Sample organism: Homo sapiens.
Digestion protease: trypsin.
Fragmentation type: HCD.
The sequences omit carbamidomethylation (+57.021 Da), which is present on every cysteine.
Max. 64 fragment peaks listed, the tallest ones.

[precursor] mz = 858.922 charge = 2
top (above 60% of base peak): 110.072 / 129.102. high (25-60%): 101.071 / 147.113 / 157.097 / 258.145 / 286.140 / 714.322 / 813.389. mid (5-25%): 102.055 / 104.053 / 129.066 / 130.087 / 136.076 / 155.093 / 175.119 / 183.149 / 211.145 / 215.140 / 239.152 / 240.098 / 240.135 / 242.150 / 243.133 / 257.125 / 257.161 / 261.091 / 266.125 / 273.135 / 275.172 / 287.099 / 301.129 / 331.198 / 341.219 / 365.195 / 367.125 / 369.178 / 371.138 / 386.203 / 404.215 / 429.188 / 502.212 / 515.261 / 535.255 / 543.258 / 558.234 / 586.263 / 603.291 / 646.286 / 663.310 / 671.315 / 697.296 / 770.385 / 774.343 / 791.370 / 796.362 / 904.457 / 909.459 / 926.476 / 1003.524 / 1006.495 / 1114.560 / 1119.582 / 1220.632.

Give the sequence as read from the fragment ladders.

The precursor has m/z 858.922 and charge 2+, which gives a neutral mass of 1715.829 Da.

y-ion ladder, read starting at the C-terminus, from H2O plus a proton (19.018):
y1 147.113: +128.095 = K
y2 275.172: +128.059 = Q
y3 404.215: +129.043 = E
y4 535.255: +131.040 = M
y5 663.310: +128.055 = Q
y6 791.370: +128.060 = Q
y7 904.457: +113.087 = L/I
y8 1003.524: +99.067 = V
Beyond the last y ion, up to the whole peptide (MH+): 713.31 = a gap, left open

For the b series, read from the N-terminus and start from a proton (1.007):
b ion 157.097: +156.090 = maybe R, or G + V; order not shown
b ion 286.140: +129.043 = E
b ion 586.263: +300.123 = maybe H + Y, or N + W; order not shown
b ion 714.322: +128.059 = Q
b ion 813.389: +99.067 = V
b ion 926.476: +113.087 = L/I

These steps get as far as (156.090 Da)E(300.123 Da)QVLQQMEQK, leaving the gaps open. L = Leu or Ile.

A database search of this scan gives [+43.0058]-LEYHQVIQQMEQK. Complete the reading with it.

- [+43.0058]-L: calculated 156.090, observed 156.090
- YH: calculated 300.122, observed 300.123
Calculated mass 1715.830 Da; observed 1715.829 Da.

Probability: 99%
Interpreted peaks: imm H 110.072, a1 129.102, a2 258.145, b1 157.097, b5 714.322, y1 147.113, b6 813.389, imm Q 101.071, b2 286.140, y2-18 257.161, y3-18 386.203, int. HQ 266.125, y1-17 130.087, b4 586.263, imm Y 136.076, y4 535.255, y2 275.172, b7 926.476, int. YHQ 429.188, y3 404.215, int. YH 301.129, int. YH-28 273.135, int. QVI 341.219, y6-17 774.343, int. IQ 242.150, y5-17 646.286, y8 1003.524, int. ME 261.091, imm M 104.053, b6-17 796.362, int. EYHQ 558.234, int. HQV 365.195, y7 904.457, imm E 102.055, int. QQ 257.125, y5 663.310, b5-17 697.296, y9-17 1114.560, y6 791.370